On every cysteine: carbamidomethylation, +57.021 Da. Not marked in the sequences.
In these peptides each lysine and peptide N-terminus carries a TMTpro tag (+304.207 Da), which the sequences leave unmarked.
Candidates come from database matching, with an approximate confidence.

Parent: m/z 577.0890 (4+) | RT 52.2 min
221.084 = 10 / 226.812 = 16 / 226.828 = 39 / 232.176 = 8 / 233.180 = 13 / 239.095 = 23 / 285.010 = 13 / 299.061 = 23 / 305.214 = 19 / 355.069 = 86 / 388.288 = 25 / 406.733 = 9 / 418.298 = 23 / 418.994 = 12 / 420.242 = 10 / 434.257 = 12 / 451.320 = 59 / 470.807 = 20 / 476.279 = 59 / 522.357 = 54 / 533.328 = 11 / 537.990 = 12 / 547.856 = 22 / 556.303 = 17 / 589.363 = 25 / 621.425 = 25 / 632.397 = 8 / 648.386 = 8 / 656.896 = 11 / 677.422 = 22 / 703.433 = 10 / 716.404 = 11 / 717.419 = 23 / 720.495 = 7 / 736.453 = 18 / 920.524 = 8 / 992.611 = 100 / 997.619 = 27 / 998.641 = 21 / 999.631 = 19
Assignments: 451.320 -> y1 | 476.279 -> b2 | 522.357 -> y2 | 621.425 -> y3 | 589.363 -> b3 | 717.419 -> b4 | 305.214 -> tag ion | 656.896 -> b6^2 | 648.386 -> b6-NH3^2
Proposed peptide: GNLQYKENEVAK
Chance of being right: 0.99
Modifications: only the fixed ones
Monoisotopic mass: 2304.3259 Da
Mass error: +0.4 ppm
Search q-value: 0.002
Protein match: Uncharacterized protein (Bd0739, Q6MPV1)
Protein positions: 326-337

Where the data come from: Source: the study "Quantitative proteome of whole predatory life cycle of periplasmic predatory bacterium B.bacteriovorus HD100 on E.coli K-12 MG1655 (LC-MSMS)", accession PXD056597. Sample organism: Bdellovibrio bacteriovorus HD100. Sample details: strain: HD100 and K-12 MG1655; material: cell pellet; genotype: wild type; medium: Ca/HEPES buffer. The protease used was trypsin. Measured on Orbitrap Fusion Lumos.